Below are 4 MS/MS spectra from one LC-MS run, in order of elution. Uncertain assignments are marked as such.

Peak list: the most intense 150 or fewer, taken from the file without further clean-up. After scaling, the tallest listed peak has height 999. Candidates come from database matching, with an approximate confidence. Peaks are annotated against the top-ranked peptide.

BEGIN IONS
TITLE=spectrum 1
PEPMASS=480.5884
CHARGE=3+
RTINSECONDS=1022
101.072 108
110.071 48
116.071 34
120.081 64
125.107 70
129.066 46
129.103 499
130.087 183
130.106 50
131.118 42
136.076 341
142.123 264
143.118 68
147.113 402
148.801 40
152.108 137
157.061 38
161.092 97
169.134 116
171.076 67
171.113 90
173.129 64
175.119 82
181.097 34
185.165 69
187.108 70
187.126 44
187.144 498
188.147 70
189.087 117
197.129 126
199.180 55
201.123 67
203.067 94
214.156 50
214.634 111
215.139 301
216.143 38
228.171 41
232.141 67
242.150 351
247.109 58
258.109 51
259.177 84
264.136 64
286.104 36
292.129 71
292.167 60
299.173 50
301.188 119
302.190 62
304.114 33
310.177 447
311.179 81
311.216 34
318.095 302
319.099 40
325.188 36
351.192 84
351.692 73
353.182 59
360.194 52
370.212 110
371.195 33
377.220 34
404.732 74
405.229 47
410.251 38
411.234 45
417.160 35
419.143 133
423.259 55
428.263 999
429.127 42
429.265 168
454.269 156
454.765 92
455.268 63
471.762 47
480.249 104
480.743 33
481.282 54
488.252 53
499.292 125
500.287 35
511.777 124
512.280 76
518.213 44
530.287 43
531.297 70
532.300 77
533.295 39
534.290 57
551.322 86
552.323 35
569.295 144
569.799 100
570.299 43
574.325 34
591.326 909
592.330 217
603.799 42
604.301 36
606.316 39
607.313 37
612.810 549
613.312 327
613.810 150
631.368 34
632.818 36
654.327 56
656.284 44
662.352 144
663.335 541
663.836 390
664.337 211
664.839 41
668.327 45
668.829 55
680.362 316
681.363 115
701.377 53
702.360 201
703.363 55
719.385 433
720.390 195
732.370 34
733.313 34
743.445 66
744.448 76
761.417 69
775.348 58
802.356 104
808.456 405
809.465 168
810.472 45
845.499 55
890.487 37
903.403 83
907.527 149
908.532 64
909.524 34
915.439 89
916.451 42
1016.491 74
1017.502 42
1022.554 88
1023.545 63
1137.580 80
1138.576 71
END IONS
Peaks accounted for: none
Peptide candidates: unknown
Observed mass: 1438.743 Da
Several fragments fit a peptide of similar m/z: LTSDDVKEQIYK, charge 3, m/z 480.25; its peaks: y1 147.113, b2 215.139, y2 310.177, y3 423.259, y4 551.322, y5 680.362, y6 808.456, y7 907.527, b9 1016.491, y8 1022.554, y9 1137.580

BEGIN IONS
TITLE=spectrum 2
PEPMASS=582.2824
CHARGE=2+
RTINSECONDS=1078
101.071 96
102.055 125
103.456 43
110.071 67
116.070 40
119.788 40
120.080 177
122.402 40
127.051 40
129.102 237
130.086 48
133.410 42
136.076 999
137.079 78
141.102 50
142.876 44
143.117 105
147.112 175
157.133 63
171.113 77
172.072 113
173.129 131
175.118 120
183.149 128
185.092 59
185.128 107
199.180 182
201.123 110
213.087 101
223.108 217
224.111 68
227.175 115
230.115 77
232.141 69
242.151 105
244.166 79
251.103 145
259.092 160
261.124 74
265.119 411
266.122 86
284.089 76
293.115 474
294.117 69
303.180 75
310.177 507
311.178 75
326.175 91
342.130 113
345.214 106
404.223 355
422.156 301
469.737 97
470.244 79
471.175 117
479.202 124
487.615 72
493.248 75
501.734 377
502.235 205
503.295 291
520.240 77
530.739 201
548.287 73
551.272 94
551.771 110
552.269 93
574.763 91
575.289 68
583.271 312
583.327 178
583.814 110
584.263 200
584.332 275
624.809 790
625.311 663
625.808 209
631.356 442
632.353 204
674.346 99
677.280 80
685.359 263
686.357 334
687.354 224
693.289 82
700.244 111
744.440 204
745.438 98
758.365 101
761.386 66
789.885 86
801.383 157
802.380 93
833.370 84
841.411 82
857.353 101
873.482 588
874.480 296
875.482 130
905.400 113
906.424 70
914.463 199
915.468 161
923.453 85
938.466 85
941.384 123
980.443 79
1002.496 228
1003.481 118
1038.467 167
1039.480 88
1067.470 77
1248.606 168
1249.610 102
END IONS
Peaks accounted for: none
Peptide candidates: no peptide assigned
Observed mass: 1162.550 Da

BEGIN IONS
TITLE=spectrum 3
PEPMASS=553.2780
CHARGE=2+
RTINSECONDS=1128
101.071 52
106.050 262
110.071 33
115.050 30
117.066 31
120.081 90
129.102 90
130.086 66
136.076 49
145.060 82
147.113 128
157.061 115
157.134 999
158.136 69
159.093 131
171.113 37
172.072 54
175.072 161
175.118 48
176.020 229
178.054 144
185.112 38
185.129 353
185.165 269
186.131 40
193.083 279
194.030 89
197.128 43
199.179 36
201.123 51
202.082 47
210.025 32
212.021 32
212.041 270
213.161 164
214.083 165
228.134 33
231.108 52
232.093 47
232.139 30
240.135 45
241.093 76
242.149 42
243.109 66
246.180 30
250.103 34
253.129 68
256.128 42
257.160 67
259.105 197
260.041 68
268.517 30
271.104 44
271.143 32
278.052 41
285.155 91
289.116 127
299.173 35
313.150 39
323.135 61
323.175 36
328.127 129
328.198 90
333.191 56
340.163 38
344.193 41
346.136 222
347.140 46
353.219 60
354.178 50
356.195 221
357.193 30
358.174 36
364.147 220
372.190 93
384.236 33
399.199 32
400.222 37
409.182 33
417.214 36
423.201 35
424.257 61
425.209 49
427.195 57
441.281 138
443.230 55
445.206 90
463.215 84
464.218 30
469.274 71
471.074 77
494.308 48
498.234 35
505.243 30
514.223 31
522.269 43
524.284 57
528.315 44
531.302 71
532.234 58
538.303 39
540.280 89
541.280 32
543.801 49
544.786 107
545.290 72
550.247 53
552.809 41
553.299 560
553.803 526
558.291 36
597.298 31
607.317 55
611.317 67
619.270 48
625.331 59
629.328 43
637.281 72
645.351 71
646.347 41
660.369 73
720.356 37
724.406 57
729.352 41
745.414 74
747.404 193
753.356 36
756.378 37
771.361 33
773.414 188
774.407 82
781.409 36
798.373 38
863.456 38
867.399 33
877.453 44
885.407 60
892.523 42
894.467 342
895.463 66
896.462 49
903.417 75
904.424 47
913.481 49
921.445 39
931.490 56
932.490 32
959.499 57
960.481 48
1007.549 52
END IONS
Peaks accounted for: none
Peptide candidates: unknown
Observed mass: 1104.541 Da

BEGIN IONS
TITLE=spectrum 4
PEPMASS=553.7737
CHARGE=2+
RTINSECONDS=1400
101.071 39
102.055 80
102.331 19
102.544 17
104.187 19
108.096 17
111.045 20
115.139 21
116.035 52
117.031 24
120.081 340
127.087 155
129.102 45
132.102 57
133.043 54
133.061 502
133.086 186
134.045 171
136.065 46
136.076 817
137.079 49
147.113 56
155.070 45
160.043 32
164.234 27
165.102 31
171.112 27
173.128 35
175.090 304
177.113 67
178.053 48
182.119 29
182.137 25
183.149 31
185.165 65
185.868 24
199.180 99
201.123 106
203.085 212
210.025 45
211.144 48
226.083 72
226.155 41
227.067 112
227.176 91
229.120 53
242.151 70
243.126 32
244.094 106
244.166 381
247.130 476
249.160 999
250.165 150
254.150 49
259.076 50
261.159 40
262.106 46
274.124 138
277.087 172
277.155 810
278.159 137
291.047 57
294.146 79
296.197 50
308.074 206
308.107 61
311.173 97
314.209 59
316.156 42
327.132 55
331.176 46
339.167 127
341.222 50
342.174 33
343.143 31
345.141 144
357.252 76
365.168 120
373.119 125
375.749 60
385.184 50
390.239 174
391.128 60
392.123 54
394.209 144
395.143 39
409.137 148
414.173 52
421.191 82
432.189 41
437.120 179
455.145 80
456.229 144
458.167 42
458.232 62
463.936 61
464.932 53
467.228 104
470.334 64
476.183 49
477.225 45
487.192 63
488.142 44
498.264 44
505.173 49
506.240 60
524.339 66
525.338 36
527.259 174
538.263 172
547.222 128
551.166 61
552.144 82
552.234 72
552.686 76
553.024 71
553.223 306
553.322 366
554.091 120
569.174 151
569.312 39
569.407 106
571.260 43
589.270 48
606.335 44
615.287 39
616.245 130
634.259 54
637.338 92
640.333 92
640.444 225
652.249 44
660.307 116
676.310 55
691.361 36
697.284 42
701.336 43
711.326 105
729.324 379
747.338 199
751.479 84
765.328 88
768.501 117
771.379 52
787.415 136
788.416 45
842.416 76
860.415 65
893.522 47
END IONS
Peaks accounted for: none
Peptide candidates: unassigned
Observed mass: 1105.533 Da

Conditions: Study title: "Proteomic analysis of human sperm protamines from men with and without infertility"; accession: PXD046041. Sample from Homo sapiens. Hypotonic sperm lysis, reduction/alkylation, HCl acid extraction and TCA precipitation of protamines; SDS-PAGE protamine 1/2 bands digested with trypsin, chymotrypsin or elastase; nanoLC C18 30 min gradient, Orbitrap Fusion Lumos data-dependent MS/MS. The protease here was trypsin. Mass spectrometer used: Orbitrap Fusion Lumos.